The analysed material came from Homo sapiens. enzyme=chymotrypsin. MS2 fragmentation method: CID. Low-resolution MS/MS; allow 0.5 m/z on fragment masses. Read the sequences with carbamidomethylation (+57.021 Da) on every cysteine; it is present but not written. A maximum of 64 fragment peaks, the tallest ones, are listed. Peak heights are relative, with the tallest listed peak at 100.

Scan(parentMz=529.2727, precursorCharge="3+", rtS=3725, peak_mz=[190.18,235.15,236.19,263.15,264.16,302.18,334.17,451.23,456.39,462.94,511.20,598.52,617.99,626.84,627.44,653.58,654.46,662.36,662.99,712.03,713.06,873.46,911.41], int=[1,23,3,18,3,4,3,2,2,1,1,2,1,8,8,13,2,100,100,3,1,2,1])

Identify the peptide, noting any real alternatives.
YVAGGKVPTFDERF 99%

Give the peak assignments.
451.23	y3 +ERF
911.41	y7
598.52	y10++ +GKV
626.84	y11++ +G
662.36	y12++ +A
712.03	y13++ +V
263.15	b2 +YV
334.17	b3 +A
873.46	b9
653.58	y12-H2O++
235.15	a2